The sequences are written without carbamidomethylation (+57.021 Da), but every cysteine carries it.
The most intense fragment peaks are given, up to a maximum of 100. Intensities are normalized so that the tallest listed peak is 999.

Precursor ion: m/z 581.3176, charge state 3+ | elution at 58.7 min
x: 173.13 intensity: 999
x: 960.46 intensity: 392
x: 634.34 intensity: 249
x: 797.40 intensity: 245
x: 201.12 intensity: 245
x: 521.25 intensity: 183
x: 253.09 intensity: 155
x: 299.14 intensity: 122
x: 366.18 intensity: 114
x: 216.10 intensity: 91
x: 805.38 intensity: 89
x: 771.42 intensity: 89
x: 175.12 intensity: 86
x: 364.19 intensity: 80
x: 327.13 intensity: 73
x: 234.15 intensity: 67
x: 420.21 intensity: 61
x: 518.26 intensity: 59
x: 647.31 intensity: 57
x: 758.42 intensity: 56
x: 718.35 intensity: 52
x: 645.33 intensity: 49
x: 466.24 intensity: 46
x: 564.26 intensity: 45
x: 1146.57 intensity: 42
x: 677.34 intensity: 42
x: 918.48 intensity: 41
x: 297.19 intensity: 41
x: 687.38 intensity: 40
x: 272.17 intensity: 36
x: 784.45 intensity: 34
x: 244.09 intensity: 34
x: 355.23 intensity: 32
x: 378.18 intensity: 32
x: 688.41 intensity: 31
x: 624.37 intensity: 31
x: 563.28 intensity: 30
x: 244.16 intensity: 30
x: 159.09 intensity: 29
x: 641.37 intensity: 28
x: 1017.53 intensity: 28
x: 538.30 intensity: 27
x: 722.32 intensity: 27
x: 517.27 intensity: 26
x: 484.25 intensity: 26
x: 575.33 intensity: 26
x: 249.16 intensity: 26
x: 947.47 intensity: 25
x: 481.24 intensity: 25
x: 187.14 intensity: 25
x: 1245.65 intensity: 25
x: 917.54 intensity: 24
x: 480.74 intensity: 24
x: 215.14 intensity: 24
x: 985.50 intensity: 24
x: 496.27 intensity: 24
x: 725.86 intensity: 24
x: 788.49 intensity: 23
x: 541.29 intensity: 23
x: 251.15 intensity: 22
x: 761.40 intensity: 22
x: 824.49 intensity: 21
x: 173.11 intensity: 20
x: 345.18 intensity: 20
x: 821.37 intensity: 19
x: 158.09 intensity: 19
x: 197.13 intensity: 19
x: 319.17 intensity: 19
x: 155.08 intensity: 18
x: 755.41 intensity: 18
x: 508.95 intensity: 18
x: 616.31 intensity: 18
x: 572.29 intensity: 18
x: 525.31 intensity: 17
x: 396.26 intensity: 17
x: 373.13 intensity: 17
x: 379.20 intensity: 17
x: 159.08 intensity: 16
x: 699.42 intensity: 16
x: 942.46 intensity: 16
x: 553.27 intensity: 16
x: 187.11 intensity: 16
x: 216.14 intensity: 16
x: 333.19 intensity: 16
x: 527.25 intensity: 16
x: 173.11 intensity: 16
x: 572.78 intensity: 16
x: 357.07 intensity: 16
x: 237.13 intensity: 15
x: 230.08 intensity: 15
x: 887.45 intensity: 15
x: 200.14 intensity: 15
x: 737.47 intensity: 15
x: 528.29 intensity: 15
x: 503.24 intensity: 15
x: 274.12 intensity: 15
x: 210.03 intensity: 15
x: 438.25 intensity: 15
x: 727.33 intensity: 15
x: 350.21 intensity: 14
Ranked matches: {"SIPAKVEVLSAETQNR": "99%"}
Calculated mass: 1740.9370 Da | Mass error: -3.5 ppm | Matched intensity: 37% | Cleavages seen: 11 of 15
Assignments: 173.13 [a2], 201.12 [b2], 805.38 [y7], 771.42 [y14++], 175.12 [y1], 518.26 [y4], 647.31 [y5], 718.35 [y6], 1146.57 [y10], 918.48 [y8], 297.19 [int(PAK)], 687.38 [y12++], 624.37 [int(PAKVEV)], 1017.53 [y9], 249.16 [b5++], 1245.65 [y11], 824.49 [b8], 158.09 [y1-NH3], 396.26 [int(PAKV)]
Another precursor seems to contribute: SIYYITGESK/2 at m/z 580.79, with 234.15 [y2], 364.19 [b3], 420.21 [y4], 521.25 [y5], 527.25 [b4], 634.34 [y6], 797.40 [y7], 960.46 [y8]

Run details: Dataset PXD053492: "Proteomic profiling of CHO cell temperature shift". Sample species: Cricetulus griseus. Conditions of this sample: strain: CHO-K1 (monoclonal antibody producing); material: cells; medium: SFM-II; treatment: 37 °C (no shift). The protease here was trypsin. Tandem mass spectra were obtained on Orbitrap Eclipse by means of HCD fragmentation.